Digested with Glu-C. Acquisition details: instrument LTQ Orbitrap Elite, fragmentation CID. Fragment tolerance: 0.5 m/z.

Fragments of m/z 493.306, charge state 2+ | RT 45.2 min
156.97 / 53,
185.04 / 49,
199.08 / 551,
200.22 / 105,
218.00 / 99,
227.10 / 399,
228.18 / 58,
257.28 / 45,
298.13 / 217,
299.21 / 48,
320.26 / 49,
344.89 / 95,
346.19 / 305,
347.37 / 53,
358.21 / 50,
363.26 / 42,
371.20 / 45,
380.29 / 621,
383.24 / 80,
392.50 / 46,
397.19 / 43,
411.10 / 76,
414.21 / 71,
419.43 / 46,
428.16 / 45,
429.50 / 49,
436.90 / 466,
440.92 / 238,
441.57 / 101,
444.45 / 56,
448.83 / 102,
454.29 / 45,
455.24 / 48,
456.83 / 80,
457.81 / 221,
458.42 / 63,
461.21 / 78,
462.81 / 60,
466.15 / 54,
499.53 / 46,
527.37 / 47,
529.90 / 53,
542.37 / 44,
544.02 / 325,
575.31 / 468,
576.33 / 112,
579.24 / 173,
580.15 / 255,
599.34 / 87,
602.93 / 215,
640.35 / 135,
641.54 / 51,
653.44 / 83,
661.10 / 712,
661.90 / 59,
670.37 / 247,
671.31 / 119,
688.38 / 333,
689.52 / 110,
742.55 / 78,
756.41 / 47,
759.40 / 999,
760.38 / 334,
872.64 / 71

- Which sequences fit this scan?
  1. LLAINDKKA [99%]

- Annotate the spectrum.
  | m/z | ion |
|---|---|
| 199.08 | a2 |
| 218.00 | y2 |
| 227.10 | b2 |
| 298.13 | b3 |
| 344.89 | y6(2+) |
| 346.19 | y3 |
| 380.29 | y7(2+) |
| 383.24 | a4 |
| 436.90 | y8(2+) |
| 448.83 | b8(2+) |
| 461.21 | y4 |
| 575.31 | y5 |
| 576.33 | y5 13C |
| 640.35 | b6 |
| 641.54 | b6 13C |
| 670.37 | y6-H2O |
| 688.38 | y6 |
| 689.52 | y6 13C |
| 759.40 | y7 |
| 760.38 | y7 13C |
| 872.64 | y8 |

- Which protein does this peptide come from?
  Peptidyl-prolyl cis-trans isomerase (fkh1, O42993), residues 104 to 112.